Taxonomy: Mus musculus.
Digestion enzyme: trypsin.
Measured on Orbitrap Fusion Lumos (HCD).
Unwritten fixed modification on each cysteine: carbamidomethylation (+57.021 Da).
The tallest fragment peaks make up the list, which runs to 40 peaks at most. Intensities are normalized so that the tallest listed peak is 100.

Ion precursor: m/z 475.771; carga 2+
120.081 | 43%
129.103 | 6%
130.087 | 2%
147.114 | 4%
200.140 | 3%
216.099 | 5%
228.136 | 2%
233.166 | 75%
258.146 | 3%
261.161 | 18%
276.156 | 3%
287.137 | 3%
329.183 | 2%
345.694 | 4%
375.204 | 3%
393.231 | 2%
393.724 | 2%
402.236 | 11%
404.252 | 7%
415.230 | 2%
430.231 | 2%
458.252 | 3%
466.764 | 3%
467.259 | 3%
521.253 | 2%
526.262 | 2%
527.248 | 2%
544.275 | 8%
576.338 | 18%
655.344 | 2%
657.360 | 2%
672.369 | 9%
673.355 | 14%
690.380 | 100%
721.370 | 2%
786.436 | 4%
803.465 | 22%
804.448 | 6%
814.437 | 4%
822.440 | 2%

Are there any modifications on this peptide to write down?
The answer is no.

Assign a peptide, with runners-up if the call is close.
FLNTAKEK [very strong, 99%]

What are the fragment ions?
- Imm-F, 120.081
- y1-H2O, 129.103
- y1-NH3, 130.087
- y1, 147.114
- int(AK), 200.140
- int(NT), 216.099
- int(LN), 228.136
- a2, 233.166
- y2-H2O, 258.146
- b2, 261.161
- y2, 276.156
- int(NTA), 287.137
- int(LNT), 329.183
- y6++, 345.694
- b3, 375.204
- y7-H2O++, 393.231
- y7-NH3++, 393.724
- y7++, 402.236
- y3, 404.252
- int(NTAK), 415.230
- int(TAKE), 430.231
- precursor-H2O++, 466.764
- precursor-NH3++, 467.259
- y5, 576.338
- y6-H2O, 672.369
- y6-NH3, 673.355
- y6, 690.380
- y7-NH3, 786.436
- y7, 803.465

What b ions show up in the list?
b2 and b3.

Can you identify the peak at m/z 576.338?
The ion y5 accounts for m/z 576.338: the last 5 residues (TAKEK), charge 1+.

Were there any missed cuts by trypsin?
n = 1; after K6.